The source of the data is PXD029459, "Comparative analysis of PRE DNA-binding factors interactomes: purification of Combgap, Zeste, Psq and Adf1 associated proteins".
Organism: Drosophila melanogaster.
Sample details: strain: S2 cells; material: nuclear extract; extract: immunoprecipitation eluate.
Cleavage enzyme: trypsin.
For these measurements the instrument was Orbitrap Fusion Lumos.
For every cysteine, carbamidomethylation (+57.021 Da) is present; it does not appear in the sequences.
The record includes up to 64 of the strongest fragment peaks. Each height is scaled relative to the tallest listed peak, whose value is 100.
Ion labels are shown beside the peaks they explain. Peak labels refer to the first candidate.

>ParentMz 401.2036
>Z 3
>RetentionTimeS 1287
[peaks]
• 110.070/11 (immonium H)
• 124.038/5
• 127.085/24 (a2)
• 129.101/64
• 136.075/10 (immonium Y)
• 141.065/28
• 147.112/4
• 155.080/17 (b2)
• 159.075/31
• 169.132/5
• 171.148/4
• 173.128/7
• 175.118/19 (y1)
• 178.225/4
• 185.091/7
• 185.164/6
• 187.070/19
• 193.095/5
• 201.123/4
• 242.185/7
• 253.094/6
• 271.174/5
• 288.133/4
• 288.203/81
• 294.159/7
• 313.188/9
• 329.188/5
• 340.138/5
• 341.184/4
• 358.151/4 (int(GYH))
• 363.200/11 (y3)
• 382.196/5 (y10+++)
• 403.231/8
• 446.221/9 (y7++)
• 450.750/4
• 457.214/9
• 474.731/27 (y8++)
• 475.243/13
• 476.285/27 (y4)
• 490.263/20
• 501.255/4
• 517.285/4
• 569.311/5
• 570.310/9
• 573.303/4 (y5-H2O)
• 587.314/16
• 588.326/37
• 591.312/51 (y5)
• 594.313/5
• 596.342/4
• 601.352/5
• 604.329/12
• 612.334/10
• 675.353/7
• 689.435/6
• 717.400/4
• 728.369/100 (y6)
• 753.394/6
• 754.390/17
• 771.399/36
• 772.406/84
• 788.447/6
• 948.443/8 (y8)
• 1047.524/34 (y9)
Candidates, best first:
1. GPVGYHDLSTR [99%]
Molecular formula: C52H80N16O17
Monoisotopic mass: 1200.5887 Da
Backbone bonds with an ion: 9 of 10
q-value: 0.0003
Organism: Drosophila melanogaster
Measured neutral mass: 1200.589 Da
Order not shown by the fragments: S9-T10
Looks chimeric with: GELKPSPSDLR, charge 3, m/z 400.22; its peaks: 187.070 b2 | 288.203 y2 | 403.231 y3 | 490.263 y4 | 587.314 y5 | 612.334 b6 | 771.399 y7